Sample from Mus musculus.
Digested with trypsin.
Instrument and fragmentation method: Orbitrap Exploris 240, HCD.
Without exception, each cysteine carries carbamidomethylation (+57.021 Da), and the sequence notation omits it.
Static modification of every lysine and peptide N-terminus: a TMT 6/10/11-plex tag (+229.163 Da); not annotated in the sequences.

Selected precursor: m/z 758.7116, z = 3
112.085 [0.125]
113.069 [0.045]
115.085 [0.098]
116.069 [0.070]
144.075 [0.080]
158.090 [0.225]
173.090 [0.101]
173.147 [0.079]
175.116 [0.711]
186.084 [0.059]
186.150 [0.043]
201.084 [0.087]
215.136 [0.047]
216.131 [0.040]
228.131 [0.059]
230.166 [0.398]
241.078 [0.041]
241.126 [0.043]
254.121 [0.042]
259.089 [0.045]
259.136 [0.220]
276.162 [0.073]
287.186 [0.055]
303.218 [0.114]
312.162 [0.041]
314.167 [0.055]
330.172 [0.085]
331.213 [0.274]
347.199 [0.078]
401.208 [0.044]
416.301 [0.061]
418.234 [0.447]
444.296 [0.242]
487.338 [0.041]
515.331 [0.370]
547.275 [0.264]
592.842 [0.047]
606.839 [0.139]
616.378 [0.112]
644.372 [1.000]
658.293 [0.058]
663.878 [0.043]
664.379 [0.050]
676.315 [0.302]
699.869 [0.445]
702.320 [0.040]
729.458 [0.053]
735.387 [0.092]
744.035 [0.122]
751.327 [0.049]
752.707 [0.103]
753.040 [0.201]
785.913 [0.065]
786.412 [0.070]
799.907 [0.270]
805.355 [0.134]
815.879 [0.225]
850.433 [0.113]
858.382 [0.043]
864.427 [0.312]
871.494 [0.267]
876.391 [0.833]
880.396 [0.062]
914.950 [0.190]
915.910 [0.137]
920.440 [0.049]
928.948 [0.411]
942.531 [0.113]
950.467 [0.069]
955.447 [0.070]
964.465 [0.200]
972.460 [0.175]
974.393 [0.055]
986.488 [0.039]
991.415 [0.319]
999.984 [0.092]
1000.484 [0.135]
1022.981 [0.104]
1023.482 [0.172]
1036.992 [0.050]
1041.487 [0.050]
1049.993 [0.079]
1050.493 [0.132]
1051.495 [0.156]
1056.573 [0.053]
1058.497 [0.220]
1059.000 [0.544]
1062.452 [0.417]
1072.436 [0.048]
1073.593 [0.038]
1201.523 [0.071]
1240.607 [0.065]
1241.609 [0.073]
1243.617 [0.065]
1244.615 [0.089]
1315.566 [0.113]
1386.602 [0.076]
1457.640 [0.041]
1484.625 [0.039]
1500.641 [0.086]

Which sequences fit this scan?
TLAEINANRADAEEEAATR, probability 99%

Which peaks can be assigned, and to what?
imm. R-NH3: 112.085
y(1)-NH3: 158.090
internal AT: 173.090
y(1): 175.116
internal NA: 186.084
internal AE: 201.084
internal IN: 228.131
intact tag: 230.166
internal EE-H2O: 241.078
internal EE: 259.089
y(2)-NH3: 259.136
y(2): 276.162
a(1): 303.218
internal LAE: 314.167
y(3)-NH3: 330.172
b(1): 331.213
y(3): 347.199
y(4)-NH3: 401.208
a(2): 416.301
y(4): 418.234
b(2): 444.296
a(3): 487.338
b(3): 515.331
y(5): 547.275
b(9)^2: 606.839
a(4): 616.378
b(4): 644.372
y(12)-NH3^2: 658.293
y(6): 676.315
b(11)^2: 699.869
y(13)^2: 702.320
b(12)^2: 735.387
p-H2O^3: 752.707
p-NH3^3: 753.040
b(13)^2: 799.907
y(7): 805.355
y(15)^2: 815.879
y(8)-H2O: 858.382
b(14)^2: 864.427
b(6): 871.494
y(8): 876.391
y(16)^2: 880.396
y(17)^2: 915.910
b(15)-NH3^2: 920.440
b(15)^2: 928.948
b(7): 942.531
b(16)^2: 964.465
y(18)^2: 972.460
y(9)-NH3: 974.393
y(9): 991.415
b(17)^2: 999.984
b(17)^2 iso1: 1000.484
b(8): 1056.573
y(10): 1062.452
y(11)-NH3: 1201.523
y(12)-NH3: 1315.566
y(13)-NH3: 1386.602
y(14)-NH3: 1500.641

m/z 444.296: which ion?
That peak, m/z 444.296, is b(2): the first 2 residues (TL), charge 1+.

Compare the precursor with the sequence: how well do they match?
Calculation gives m/z 758.7223, hence an error of -14.1 ppm.